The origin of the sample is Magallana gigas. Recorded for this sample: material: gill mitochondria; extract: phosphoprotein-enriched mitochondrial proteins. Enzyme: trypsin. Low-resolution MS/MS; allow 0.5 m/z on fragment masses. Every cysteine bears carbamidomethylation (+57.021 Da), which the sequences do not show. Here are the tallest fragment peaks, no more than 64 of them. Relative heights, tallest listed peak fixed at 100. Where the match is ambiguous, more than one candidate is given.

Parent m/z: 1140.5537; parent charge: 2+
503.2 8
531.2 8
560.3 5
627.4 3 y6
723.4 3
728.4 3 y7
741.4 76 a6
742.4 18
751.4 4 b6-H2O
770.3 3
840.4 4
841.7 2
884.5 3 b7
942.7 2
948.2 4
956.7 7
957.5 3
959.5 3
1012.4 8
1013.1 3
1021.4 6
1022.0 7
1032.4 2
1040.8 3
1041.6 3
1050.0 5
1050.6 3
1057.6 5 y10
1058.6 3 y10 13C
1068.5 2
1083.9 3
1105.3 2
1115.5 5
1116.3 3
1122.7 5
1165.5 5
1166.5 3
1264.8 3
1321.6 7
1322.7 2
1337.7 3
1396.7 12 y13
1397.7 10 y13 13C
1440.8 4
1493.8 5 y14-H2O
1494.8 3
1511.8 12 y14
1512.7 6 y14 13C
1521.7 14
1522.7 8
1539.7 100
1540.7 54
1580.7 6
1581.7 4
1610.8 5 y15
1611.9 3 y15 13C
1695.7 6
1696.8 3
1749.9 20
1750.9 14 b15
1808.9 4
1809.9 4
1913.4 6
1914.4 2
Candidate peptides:
1. EEFTYVDPEITDITPTQGPK	0.90
PTMs: none; Chemical formula: C102H154N22O37; Bonds covered: 7 of 19